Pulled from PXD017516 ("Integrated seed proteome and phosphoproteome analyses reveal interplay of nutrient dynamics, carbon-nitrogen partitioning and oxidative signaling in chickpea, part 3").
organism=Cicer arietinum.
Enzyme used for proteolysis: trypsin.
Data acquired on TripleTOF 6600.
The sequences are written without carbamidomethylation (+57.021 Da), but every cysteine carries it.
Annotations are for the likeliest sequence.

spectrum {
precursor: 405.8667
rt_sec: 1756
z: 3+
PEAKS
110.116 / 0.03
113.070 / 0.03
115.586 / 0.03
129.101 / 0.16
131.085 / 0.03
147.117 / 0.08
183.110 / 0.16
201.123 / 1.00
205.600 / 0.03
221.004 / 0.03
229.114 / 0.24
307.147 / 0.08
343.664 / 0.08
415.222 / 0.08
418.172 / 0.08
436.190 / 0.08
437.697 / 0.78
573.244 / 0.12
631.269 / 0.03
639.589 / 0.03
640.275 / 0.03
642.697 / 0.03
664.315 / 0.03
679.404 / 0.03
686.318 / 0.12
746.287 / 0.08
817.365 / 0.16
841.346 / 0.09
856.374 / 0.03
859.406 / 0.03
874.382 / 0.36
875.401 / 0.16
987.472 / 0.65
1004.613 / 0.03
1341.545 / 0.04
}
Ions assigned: y2+ +CK (307.147); y3+ +E (436.190); y4+ +H (573.244); y5+ +L (686.318); y5++ (343.664); y6+ +M (817.365); y7+ +G (874.382); y7++ (437.697); y8+ +I (987.472); y1-H2O+ (129.101); y3-H2O+ (418.172); y7-H2O+ (856.374); a2+ (201.123)
Ranked matches:
- DLIGMLHECK - 99%
Precursor error: -0.4 ppm | Intensity explained: 73% | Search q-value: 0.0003 | Observed mass: 1214.578 Da